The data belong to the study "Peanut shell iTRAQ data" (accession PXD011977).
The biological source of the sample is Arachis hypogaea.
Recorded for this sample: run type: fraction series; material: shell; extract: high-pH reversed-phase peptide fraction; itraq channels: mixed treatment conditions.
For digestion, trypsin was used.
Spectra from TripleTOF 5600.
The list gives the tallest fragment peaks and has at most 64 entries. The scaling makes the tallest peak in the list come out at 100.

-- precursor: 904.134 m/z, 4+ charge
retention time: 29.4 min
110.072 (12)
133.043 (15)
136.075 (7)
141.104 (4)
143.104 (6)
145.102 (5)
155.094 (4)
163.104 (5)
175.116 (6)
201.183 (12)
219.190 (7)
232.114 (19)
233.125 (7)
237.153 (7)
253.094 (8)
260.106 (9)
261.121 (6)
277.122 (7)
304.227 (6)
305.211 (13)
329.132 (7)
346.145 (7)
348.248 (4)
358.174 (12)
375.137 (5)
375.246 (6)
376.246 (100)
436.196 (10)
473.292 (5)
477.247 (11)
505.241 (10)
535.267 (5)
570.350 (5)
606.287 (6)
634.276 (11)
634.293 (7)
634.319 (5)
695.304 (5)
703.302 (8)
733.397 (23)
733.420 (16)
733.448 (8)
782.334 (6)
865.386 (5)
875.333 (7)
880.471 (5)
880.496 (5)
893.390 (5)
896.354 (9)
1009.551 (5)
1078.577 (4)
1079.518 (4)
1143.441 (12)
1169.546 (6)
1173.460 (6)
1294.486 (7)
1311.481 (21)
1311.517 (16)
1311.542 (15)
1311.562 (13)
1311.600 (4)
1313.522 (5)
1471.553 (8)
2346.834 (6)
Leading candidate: (+304.21)-APPYFEC(+57.02)VC(+57.02)VDTFDHC(+57.02)PASC(+57.02)NSC(+57.02)VC(+57.02)TR, probability 0.99
Formula: C143[13C]7H225N42[15N]O49S6 | Share of listed intensity explained: 48% | Bonds covered: 15 of 26 | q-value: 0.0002 | Residues the ladder does not order: E6-C7, C9-H15, P17-A18, S19-C20, C25-T26
Assigned peaks:
| m/z | ion |
|---|---|
| 376.25 | b1 |
| 733.42 | b4 |
| 1311.52 | y11 |
| 133.04 | imm. C(cam) |
| 305.21 | whole tag |
| 358.17 | internal-PPY |
| 1143.44 | y9 |
| 110.07 | imm. H |
| 505.24 | internal-PPYF |
| 436.20 | y3 |
| 896.35 | y7 |
| 1471.55 | y12 |
| 1294.49 | y11-NH3 |
| 136.08 | imm. Y |
| 782.33 | y6 |
| 1169.55 | b7 |
| 175.12 | y1 |
| 1173.46 | y19^2+ |
| 535.27 | y4 |
| 570.35 | b3 |
| 880.50 | b5 |
| 695.30 | y5 |
| 348.25 | a1 |